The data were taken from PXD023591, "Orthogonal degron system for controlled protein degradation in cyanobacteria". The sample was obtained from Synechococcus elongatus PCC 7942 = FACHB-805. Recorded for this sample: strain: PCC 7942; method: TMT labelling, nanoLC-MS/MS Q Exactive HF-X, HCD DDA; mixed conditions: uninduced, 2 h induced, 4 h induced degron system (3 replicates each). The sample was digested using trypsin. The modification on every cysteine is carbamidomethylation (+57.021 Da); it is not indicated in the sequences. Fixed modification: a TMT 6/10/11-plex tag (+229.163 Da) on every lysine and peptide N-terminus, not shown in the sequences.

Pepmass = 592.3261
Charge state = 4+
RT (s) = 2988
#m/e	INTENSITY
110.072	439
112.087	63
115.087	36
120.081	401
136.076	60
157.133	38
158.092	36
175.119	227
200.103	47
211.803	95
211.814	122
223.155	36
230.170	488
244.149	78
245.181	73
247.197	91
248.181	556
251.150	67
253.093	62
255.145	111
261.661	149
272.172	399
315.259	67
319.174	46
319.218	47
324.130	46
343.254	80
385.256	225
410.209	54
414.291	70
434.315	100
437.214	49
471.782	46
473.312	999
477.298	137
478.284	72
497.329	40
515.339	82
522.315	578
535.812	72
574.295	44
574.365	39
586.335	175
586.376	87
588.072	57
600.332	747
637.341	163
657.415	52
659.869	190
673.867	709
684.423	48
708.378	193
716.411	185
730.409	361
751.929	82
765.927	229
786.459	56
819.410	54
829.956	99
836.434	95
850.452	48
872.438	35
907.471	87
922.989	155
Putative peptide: IATAAERQEFLAQADHLPR
Probability correct: 99%
PTMs: only the fixed ones; Chemical formula: C101[13C]4H169N30[15N]O31; Backbone bonds with an ion: 18 of 18; From protein: Sulfate adenylyltransferase (sat, Q31RJ2); Position in protein: 19-37; Order not shown by the fragments: none
Assigned peaks:
immonium H 110.072
immonium R-NH3 112.087
immonium F 120.081
y1-NH3 158.092
y1 175.119
int AQ 200.103
int HL-CO 223.155
cleaved tag 230.170
int HL 251.150
int DH 253.093
y2-NH3 255.145
y4++ 261.661
y2 272.172
a1 315.259
y5++ 319.174
int ADH 324.130
b1 343.254
y3 385.256
y7-NH3++ 410.209
b2 414.291
int ADHL 437.214
b7++ 471.782
b3-H2O 497.329
b3 515.339
y4 522.315
b8++ 535.812
b4 586.376
precursor-NH3++++ 588.072
b9++ 600.332
y5 637.341
b5 657.415
b10++ 673.867
y6 708.378
b11++ 730.409
b12++ 765.927
b6 786.459
y7-NH3 819.410
b13++ 829.956
y7 836.434
y8 907.471
b15++ 922.989